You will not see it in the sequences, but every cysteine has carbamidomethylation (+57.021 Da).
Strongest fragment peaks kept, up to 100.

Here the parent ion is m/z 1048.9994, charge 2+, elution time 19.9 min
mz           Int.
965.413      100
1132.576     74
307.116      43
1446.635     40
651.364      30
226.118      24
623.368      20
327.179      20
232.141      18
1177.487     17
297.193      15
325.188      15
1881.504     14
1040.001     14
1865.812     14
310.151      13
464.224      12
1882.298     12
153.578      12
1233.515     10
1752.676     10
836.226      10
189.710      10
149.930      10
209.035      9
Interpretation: [Formyl]-RAAPGAVPTAPDGMNASGSEGR
Match probability: 40%
Peak labels: 226.118 int APG, 232.141 y2, 310.151 b3-17, 325.188 int PGAV, 327.179 b3, 464.224 b5-17, 623.368 a7, 651.364 b7, 965.413 y10, 1040.001 precursor-18(2+), 1132.576 b12, 1177.487 y12, 1446.635 y15

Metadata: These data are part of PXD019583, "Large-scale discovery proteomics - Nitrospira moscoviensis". Origin (species): Nitrospira moscoviensis. Enzymatic digestion was performed using trypsin. For these measurements the instrument was Q Exactive.